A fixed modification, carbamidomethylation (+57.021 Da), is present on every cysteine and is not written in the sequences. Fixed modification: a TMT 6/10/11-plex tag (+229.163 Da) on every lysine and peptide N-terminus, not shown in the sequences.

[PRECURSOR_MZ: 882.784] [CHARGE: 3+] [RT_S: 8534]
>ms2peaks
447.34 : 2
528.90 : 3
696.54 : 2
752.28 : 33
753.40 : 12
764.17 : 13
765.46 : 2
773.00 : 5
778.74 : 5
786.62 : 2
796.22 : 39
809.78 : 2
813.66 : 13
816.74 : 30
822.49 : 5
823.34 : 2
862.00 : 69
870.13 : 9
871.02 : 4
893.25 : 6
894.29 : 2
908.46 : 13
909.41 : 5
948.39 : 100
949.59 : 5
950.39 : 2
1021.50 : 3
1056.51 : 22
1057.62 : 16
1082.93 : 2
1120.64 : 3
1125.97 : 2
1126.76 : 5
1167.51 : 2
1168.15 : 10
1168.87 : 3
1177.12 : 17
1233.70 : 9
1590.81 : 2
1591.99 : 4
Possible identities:
1. GGYQEEYPPLYVLRPDGSTLY | very likely, 90%
Mods: only the fixed ones
Explained intensity: 61%
Bonds covered: 7 of 20
Neutral mass: 2645.330 Da
Residues whose order the peaks leave open: G1-E6, P8-Y11, P15-S18, T19-Y21
Peaks accounted for: 752.28 y7, 753.40 y7 isotope, 764.17 b5 or b11 2+, 796.22 y14 2+, 813.66 b12 2+, 870.13 b13 2+, 893.25 b6, 894.29 b6 isotope, 908.46 y8, 909.41 y8 isotope, 948.39 b14 2+, 1021.50 y9, 1056.51 b7, 1057.62 b7 isotope, 1120.64 y10, 1125.97 b18 2+, 1167.51 b19-H2O 2+, 1590.81 y14

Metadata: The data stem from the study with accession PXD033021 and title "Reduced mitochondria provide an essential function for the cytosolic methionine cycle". Taxonomy: Paratrimastix pyriformis. Sample conditions: material: cells; tmt channels: differential centrifugation subcellular fractions (LOPIT). Digestion enzyme: trypsin. The peptide ions were fragmented by CID; the mass spectrometer was Orbitrap Fusion. Low-resolution MS/MS; allow 0.5 m/z on fragment masses.